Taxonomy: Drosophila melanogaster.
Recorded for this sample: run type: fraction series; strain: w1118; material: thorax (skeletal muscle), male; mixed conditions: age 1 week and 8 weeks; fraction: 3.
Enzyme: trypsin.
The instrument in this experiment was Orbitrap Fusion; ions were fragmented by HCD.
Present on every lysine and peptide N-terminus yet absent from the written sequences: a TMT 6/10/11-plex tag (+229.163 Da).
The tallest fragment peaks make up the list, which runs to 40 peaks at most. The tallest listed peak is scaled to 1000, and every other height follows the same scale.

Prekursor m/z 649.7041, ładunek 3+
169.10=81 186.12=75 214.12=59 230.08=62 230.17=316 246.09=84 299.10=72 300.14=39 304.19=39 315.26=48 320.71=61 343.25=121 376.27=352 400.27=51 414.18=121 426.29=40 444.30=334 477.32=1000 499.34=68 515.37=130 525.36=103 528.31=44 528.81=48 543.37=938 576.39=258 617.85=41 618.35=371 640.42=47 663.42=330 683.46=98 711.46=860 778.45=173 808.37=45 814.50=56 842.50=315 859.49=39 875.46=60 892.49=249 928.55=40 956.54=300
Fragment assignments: 477.32: y2 | 543.37: b3 | 711.46: b5 | 376.27: y1 | 444.30: b2 | 663.42: y4 | 230.17: whole tag | 842.50: b6 | 956.54: b7 | 576.39: y3 | 892.49: y6 | 778.45: y5 | 515.37: a3 | 414.18: internal PAMN | 343.25: b1 | 525.36: b3-H2O | 683.46: a5 | 246.09: internal MN | 169.10: internal PA | 186.12: internal NV-CO | 230.08: internal ND | 875.46: y6-NH3 | 214.12: internal NV | 814.50: a6 | 315.26: a1 | 640.42: b4 | 426.29: b2-H2O | 928.55: a7 | 300.14: internal PAM
Potential peptides:
  LTVPAMNVNDSVTK, 0.99
Chemical formula: C79[13C]8H149N19[15N]2O26S | Mass error: -0.4 ppm | Matched intensity: 88% | Bond coverage: 13 of 13 | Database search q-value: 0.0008 | Taxon: Drosophila melanogaster | Neutral mass: 1946.090 Da | Stretches of unproven order: none